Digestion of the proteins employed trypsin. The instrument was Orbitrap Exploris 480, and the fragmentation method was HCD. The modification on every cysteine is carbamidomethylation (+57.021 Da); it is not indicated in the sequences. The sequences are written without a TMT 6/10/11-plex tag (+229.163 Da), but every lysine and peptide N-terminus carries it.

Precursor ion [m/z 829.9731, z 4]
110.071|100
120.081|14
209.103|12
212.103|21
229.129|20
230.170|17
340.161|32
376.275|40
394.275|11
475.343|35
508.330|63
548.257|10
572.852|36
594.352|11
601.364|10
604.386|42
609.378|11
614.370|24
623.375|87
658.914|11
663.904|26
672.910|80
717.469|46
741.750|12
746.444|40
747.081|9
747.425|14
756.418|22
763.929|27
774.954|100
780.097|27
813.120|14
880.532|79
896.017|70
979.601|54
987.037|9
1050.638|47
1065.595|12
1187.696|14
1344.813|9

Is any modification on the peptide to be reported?
No.

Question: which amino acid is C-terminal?
Residue: lysine (K).

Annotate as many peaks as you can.
376.275: y1
475.343: y2
604.386: y3
717.469: y4
880.532: y5
979.601: y6
1050.638: y7
1187.696: y8
594.352: y8++
763.929: y11++
987.037: y15++
394.275: b3++
508.330: b5++
572.852: b6++
623.375: b7++
1344.813: b8
672.910: b8++
746.444: b9++
774.954: b10++
896.017: b12++
1065.595: b15++
756.418: b16+++
780.097: b17+++
813.120: b18+++
614.370: b7-H2O++
663.904: b8-H2O++
209.103: int. HA
212.103: int. PN
340.161: int. PNQ
548.257: int. PNQHA
110.071: immonium H
120.081: immonium F
230.170: whole tag

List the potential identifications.
1. KVTLDETVFGIEPNQHAVYLEVK	99%